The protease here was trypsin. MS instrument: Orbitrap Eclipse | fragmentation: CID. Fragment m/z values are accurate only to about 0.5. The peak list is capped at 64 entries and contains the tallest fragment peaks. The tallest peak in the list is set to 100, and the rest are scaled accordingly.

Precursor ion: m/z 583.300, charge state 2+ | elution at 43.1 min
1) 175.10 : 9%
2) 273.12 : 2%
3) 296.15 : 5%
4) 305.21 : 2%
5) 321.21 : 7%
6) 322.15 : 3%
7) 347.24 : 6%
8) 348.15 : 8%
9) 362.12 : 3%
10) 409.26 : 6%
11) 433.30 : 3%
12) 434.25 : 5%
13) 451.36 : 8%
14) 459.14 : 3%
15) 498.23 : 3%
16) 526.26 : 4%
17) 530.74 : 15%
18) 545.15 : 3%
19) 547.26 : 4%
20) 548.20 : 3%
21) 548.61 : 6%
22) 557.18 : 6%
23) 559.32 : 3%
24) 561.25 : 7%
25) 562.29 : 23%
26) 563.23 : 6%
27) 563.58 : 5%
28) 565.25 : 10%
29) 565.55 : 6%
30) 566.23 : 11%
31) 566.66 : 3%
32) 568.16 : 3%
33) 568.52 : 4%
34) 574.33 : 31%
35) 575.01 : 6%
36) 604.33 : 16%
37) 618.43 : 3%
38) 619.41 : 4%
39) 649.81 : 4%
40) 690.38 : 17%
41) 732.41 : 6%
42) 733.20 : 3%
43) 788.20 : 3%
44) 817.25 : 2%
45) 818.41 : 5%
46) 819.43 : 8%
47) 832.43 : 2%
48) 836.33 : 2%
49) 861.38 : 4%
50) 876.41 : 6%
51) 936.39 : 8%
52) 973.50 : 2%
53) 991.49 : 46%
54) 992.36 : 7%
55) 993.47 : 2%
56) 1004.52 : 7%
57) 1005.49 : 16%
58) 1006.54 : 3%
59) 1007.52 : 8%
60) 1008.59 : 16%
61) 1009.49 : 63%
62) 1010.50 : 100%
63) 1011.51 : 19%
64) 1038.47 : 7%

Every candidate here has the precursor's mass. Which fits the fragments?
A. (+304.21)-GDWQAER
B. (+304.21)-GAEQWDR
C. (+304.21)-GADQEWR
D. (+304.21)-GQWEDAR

B fits best.

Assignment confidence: 0.99
Explained peaks: 175.10 y1, 604.33 y4, 433.30 b2, 562.29 b3, 690.38 b4, 876.41 b5, 991.49 b6, 273.12 y2-NH3, 973.50 b6-H2O, 574.33 prec-H2O++, 563.23 b3 isotope, 992.36 b6 isotope